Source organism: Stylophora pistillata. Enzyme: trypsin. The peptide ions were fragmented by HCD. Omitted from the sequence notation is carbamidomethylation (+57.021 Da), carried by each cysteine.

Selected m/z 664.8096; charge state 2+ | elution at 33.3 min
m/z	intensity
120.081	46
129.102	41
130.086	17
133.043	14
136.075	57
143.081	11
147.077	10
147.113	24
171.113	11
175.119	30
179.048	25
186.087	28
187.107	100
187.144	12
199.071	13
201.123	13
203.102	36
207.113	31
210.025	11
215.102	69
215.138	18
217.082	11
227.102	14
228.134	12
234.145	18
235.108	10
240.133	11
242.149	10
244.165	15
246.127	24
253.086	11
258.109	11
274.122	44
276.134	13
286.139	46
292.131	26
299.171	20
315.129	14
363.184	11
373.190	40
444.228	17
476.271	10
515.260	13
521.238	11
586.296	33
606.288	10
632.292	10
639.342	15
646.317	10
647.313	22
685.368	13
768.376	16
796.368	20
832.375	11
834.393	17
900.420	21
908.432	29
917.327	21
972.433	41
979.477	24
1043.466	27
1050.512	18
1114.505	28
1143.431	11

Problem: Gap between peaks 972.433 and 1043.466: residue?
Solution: Measured gap 71.033 versus residue mass 71.037: a match to alanine (A).

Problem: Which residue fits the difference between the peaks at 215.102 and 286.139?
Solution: The residue matching the gap of 71.037 is alanine (A), residue mass 71.037.

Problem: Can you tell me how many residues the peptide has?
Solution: Residue count: 12.

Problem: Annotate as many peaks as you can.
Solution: 147.113 y1; 234.145 y2; 363.184 y3; 476.271 y4; 768.376 y6; 972.433 y8; 1043.466 y9; 1114.505 y10; 215.102 b2; 286.139 b3; 129.102 y1-H2O; 130.086 y1-NH3; 908.432 y8-CH4SO; 979.477 y9-CH4SO; 1050.512 y10-CH4SO; 187.107 a2; 242.149 internal-VAA; 299.171 internal-VAAG; 136.075 imm. Y

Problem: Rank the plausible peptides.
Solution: DVAAGM(ox)EYLESK (prob. 0.99)

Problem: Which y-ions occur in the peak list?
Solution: y1, y2, y3, y4, y6, y8, y9 and y10.

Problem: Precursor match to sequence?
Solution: The deviation from the calculated m/z of 664.8056 is +6.1 ppm.

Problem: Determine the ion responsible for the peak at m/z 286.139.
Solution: The peak at m/z 286.139 is the ion b3, which here means the first 3 residues (DVA), charge 1+.

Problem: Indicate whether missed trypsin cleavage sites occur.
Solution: Count: 0.